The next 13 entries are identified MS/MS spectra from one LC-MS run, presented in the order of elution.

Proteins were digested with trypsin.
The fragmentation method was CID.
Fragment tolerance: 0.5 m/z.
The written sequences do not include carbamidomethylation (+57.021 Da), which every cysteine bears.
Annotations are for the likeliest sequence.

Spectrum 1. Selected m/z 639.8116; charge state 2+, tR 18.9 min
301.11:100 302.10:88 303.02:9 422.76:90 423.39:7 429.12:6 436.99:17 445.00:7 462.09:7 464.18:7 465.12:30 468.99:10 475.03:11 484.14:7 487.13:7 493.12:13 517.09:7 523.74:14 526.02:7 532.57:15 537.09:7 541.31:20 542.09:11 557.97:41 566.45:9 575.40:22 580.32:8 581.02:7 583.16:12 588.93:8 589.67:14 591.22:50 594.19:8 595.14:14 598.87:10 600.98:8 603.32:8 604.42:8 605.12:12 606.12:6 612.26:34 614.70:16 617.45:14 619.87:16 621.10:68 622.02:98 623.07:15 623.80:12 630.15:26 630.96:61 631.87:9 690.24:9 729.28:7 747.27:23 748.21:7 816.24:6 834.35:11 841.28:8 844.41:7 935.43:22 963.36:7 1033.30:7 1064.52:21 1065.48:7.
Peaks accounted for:
y6: 575.40
y7 +D: 690.24
y8 +G: 747.27
y9 +S: 834.35
y10 +T: 935.43
y11 +E: 1064.52
y8-H2O: 729.28
parent-H2O++: 630.96
y8 13C: 748.21
y11 13C: 1065.48
Rank 1: LTETSGDSGANVK (0.99)
Calculated mass: 1277.6099 Da
Mass error: -1.0 ppm
Explained intensity: 15%
Cleavages seen: 6 of 12
Measured neutral mass: 1277.609 Da

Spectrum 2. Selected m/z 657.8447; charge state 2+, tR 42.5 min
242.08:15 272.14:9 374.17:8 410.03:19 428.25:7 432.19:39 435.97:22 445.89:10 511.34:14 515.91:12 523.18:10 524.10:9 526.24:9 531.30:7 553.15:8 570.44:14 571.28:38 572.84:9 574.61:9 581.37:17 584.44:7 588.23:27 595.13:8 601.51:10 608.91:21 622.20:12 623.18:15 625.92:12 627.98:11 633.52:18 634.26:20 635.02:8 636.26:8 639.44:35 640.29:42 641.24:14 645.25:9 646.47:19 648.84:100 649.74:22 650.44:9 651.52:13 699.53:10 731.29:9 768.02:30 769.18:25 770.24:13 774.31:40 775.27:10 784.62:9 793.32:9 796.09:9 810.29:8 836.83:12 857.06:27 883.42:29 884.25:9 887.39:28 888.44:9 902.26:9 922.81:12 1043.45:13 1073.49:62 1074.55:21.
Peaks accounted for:
y2 +PR: 272.14
y3 +C: 432.19
y4 +V: 531.30
y5 +G: 588.23
y7 +DA: 774.31
y8 +I: 887.39
y10 +SV: 1073.49
b2 +IQ: 242.08
b4 +SV: 428.25
b9: 883.42
b10 +C: 1043.45
parent-H2O++: 648.84
y7 13C: 775.27
b9 13C: 884.25
y8 13C: 888.44
y10 13C: 1074.55
Rank 1: IQSVIDAGVCPR (0.99)
Calculated mass: 1313.6762 Da
Mass error: -1.0 ppm
Explained intensity: 38%
Cleavages seen: 7 of 11
Measured neutral mass: 1313.675 Da

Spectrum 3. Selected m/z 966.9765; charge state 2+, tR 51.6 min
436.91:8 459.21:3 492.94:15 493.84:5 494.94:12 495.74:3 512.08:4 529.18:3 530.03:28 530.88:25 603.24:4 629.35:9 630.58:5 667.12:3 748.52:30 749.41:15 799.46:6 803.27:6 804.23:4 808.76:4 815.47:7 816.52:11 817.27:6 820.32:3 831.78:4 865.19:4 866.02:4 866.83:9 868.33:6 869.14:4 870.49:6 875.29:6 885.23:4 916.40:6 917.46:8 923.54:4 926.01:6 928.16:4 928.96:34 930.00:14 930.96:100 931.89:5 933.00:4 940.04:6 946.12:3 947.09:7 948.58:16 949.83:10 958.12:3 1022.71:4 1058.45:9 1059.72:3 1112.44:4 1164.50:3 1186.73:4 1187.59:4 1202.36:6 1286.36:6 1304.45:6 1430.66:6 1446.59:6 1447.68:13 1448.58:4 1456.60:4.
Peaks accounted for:
y4: 459.21
y6 +AV: 629.35
y8 +AV: 799.46
y9 +A: 870.49
y11 +ST: 1058.45
y11++: 530.03
y12 +Q: 1186.73
y14 +DE: 1430.66
b9: 875.29
b14: 1304.45
b14-H2O: 1286.36
b16-H2O: 1456.60
a16: 1446.59
Rank 1: GSSAAEDEQSTAAVAVQLAK (0.90)
Calculated mass: 1931.9436 Da
Mass error: -2.7 ppm
Explained intensity: 17%
Cleavages seen: 7 of 19
Measured neutral mass: 1931.938 Da

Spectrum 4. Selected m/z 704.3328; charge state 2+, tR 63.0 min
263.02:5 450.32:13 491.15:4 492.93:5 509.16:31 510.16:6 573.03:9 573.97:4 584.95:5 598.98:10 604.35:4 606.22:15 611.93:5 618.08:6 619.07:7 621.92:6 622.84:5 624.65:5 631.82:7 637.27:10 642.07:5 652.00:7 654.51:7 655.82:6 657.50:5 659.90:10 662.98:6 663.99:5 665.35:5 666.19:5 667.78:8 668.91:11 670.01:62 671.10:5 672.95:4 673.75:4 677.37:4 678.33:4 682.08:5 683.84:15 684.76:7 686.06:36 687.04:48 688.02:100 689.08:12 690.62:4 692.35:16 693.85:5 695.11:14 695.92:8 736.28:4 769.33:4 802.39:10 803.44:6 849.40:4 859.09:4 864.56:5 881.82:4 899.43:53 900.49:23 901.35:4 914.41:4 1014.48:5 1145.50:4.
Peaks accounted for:
y8: 802.39
y9 +P: 899.43
y9++: 450.32
y10 +D: 1014.48
y11 +M: 1145.50
b2 +FD: 263.02
b4 +MD: 509.16
b4-H2O: 491.15
b5 or y6: 606.22
parent-H2O++: 695.11
b4 13C: 510.16
y8 13C: 803.44
y9 13C: 900.49
Rank 1: FDMDPPVGPFGTK (0.99)
Calculated mass: 1406.6540 Da
Mass error: -2.1 ppm
Explained intensity: 26%
Cleavages seen: 4 of 12
Measured neutral mass: 1406.651 Da

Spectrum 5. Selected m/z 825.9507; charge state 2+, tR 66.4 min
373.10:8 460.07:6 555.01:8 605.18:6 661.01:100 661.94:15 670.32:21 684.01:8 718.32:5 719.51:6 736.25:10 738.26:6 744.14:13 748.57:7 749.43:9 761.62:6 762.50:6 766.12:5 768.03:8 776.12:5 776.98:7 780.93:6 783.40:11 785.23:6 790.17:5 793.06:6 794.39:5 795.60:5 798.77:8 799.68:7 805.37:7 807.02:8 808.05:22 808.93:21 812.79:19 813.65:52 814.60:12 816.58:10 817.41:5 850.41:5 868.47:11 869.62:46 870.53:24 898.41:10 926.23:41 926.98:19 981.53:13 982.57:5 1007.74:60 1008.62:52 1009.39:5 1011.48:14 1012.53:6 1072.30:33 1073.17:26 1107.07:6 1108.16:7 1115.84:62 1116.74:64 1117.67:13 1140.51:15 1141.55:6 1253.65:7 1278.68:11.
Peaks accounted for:
y3 +PEK: 373.10
y6 +PEA: 670.32
y7 +L: 783.40
y8 +D: 898.41
y9 +L: 1011.48
y10 +E: 1140.51
y11 +L: 1253.65
b8: 868.47
b9 +L: 981.53
b12 +PEA: 1278.68
b8-H2O: 850.41
b9 13C: 982.57
y9 13C: 1012.53
y10 13C: 1141.55
Rank 1: VLGQLELDLPEAPEK (0.90)
Calculated mass: 1649.8876 Da
Mass error: -0.5 ppm
Explained intensity: 14%
Cleavages seen: 7 of 14
Measured neutral mass: 1649.887 Da

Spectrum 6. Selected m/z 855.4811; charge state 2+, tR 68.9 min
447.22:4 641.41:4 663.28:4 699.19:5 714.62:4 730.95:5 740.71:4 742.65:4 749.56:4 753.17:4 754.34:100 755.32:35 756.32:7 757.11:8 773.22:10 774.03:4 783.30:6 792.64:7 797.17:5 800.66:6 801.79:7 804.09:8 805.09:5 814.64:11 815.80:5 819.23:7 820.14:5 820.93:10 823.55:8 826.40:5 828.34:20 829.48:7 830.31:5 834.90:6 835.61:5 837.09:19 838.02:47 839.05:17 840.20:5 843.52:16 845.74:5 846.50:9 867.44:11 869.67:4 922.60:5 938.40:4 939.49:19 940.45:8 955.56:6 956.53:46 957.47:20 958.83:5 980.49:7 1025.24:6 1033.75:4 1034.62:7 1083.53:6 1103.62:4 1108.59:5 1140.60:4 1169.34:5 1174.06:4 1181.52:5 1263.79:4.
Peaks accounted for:
y4: 447.22
y7 +PPL: 754.34
y8 +L: 867.44
y9 +L: 980.49
y10 +Q: 1108.59
b7: 843.52
b8 +L: 956.53
b11 +PPL: 1263.79
b7-NH3: 826.40
b8-NH3: 939.49
parent-H2O++: 846.50
y7 13C: 755.32
b8-NH3 13C: 940.45
b8 13C: 957.47
Rank 1: LVQNFQLLPPLGQDK (0.90)
Calculated mass: 1708.9512 Da
Mass error: -2.1 ppm
Explained intensity: 44%
Cleavages seen: 5 of 14
Measured neutral mass: 1708.948 Da

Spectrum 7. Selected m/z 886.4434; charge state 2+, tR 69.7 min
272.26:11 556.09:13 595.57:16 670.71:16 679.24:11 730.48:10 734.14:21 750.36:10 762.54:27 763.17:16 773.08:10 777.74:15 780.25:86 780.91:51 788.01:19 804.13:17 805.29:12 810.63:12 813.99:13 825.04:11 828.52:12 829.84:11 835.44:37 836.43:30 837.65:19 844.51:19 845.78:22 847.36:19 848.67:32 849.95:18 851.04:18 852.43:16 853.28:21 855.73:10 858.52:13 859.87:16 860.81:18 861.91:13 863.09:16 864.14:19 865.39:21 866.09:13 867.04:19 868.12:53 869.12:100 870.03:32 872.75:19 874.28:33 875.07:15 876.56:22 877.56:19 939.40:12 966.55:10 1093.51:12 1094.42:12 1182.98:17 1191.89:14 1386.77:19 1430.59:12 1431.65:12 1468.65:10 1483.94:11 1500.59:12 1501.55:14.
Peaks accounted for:
y2 +PR: 272.26
y9: 1093.51
y14++: 780.25
b7: 679.24
b8 +A: 750.36
b13: 1386.77
b14 +N: 1500.59
y7-NH3: 874.28
b14 13C: 1501.55
Rank 1: VLPALANAMDDFQNPR (0.90)
Calculated mass: 1770.8723 Da
Mass error: -0.0 ppm
Explained intensity: 16%
Cleavages seen: 5 of 15
Measured neutral mass: 1770.872 Da

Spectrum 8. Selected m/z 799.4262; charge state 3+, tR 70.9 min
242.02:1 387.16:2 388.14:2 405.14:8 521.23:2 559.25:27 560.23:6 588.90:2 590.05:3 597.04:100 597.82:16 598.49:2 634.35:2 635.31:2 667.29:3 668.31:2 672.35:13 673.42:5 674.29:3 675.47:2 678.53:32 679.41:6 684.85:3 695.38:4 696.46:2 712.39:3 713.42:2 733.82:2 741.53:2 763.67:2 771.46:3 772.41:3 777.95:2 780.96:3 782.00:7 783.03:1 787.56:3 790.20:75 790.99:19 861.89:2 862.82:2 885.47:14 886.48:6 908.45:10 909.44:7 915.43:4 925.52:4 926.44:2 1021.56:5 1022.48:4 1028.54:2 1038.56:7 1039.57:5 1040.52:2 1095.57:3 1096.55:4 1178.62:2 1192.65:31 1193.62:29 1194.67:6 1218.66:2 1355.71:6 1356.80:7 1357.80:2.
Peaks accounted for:
y5: 559.25
y7 +ID: 787.56
y8 +Q: 915.43
b14++: 741.53
b16++ +QI: 861.89
y5 13C: 560.23
Rank 1: KEVEDLEAGGIQVIQIDEAALR (0.90)
Calculated mass: 2395.2595 Da
Mass error: -1.1 ppm
Explained intensity: 8%
Cleavages seen: 4 of 21
Measured neutral mass: 2395.257 Da

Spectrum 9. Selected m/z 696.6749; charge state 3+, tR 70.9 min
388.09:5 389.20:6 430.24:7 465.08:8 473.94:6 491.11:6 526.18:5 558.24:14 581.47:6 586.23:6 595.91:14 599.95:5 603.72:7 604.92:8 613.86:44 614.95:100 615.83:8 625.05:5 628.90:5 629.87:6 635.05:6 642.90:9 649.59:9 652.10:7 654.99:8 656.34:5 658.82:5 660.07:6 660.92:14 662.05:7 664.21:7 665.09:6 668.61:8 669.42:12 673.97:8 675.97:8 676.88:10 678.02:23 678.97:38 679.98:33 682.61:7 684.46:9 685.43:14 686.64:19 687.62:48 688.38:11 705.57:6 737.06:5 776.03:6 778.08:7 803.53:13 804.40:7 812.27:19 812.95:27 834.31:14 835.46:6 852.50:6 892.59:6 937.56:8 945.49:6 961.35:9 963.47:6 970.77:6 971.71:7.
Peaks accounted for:
y6: 558.24
y7 +F: 705.57
y8 +E: 834.31
y9 +E: 963.47
y15++: 812.27
b4: 465.08
y15-H2O++: 803.53
y8 13C: 835.46
Rank 1: LGYMPYNAQSEEFGIAGLK (0.90)
Calculated mass: 2087.0034 Da
Mass error: -0.2 ppm
Explained intensity: 11%
Cleavages seen: 5 of 18
Measured neutral mass: 2087.003 Da

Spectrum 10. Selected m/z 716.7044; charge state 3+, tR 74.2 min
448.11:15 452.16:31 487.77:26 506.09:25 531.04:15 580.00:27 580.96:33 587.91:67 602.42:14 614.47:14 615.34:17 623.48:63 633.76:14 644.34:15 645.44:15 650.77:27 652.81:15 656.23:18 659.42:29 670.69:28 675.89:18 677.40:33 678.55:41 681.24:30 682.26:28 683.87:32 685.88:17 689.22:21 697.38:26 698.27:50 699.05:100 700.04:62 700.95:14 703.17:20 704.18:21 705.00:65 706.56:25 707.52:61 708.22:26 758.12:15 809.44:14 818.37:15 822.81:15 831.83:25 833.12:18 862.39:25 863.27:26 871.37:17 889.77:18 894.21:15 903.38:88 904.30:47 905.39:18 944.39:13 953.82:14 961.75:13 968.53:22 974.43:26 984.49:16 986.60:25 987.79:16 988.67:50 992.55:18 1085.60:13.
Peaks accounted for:
y4: 448.11
y8: 903.38
y8++: 452.16
y9 +A: 974.43
y12++ +TVL: 644.34
y15++ +YVL: 831.83
y18++ +SEG: 968.53
b11++: 587.91
b12++ +A: 623.48
y8 13C: 904.30
Rank 1: LVSEGYVLTVLAPNDEAMAR (0.90)
Calculated mass: 2147.0933 Da
Mass error: -0.9 ppm
Explained intensity: 22%
Cleavages seen: 6 of 19
Measured neutral mass: 2147.091 Da

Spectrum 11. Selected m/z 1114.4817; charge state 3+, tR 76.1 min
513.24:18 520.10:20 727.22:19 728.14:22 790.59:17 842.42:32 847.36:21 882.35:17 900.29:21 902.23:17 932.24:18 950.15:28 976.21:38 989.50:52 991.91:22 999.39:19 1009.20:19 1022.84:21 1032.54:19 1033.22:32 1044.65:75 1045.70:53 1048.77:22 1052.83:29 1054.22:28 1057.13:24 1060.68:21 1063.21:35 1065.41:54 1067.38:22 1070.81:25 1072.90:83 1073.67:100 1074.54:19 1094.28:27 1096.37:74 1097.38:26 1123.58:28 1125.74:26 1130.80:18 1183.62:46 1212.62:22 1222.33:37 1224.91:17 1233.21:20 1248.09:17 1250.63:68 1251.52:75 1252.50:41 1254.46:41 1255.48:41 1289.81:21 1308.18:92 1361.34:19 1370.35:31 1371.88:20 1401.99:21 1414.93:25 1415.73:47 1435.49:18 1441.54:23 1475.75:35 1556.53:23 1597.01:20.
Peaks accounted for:
y7: 847.36
y8 +E: 976.21
y9 +F: 1123.58
y10 +Q: 1251.52
y18++: 1044.65
y21++ +PEE: 1222.33
y22++ +G: 1250.63
y23++ +D: 1308.18
y25++ +DV: 1414.93
b5: 513.24
b7 +DV: 727.22
b8 +D: 842.42
b12: 1254.46
b19++: 989.50
b22++ +IQF: 1183.62
b23++ +E: 1248.09
b25++ +DE: 1370.35
b9-NH3: 882.35
y10 13C: 1252.50
Rank 1: LNEGVDVDGPEEGEGDSDYIQFEDEDIDKI (0.90)
Calculated mass: 3340.4267 Da
Mass error: -1.0 ppm
Explained intensity: 37%
Cleavages seen: 11 of 29
Measured neutral mass: 3340.423 Da

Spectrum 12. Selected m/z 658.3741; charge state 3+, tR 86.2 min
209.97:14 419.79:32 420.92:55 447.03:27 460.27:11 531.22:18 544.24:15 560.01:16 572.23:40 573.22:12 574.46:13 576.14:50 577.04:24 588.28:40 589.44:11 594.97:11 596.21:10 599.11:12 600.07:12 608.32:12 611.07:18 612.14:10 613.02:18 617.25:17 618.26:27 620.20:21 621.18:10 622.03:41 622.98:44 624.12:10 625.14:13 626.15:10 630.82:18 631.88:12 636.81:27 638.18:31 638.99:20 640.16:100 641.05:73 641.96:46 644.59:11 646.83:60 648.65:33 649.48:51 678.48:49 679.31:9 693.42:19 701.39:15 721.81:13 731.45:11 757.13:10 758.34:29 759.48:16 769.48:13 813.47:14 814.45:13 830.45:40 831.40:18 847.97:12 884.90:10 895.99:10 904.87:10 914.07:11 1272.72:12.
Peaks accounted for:
y4: 460.27
y5 +A: 531.22
y6 +G: 588.28
y7 +L: 701.39
y8 +G: 758.34
y12++: 572.23
y13++ +V: 622.03
y14++ +L: 678.48
b6: 618.26
b7 +L: 731.45
b8 +V: 830.45
b11++ +SGL: 544.24
b12++ +Q: 608.32
b13 +G: 1272.72
b13++: 636.81
b14++ +L: 693.42
b15++ +G: 721.81
b19++: 914.07
y6 13C: 589.44
y8 13C: 759.48
b8 13C: 831.40
Rank 1: LFGSNVLVSGLQGLGAEIAK (0.90)
Calculated mass: 1972.0993 Da
Mass error: +0.6 ppm
Explained intensity: 32%
Cleavages seen: 10 of 19
Measured neutral mass: 1972.100 Da

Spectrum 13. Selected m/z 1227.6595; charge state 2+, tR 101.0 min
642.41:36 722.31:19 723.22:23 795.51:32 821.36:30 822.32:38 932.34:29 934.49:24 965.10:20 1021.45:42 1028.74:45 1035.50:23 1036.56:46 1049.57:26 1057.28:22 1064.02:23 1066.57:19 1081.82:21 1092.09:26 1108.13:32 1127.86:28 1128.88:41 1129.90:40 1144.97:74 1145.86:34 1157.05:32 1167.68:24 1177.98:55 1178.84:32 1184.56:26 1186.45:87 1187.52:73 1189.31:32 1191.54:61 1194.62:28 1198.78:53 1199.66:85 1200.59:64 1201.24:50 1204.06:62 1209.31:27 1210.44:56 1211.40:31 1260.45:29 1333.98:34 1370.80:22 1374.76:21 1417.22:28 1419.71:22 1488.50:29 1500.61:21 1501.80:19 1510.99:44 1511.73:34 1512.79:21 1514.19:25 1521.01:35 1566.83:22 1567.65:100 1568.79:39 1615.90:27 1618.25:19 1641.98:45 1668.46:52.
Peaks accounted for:
y6: 722.31
y8 +LV: 934.49
y9 +T: 1035.50
y10 +Y: 1198.78
y14: 1641.98
b10: 1028.74
b13 +DLY: 1419.71
b14 +T: 1521.01
b8-H2O: 795.51
b15-H2O: 1615.90
y7 or y14++: 821.36
Rank 1: ATSDLLLVQSDLYTLVDGYVIR (0.90)
Calculated mass: 2453.3054 Da
Mass error: -0.4 ppm
Explained intensity: 15%
Cleavages seen: 6 of 21
Measured neutral mass: 2453.304 Da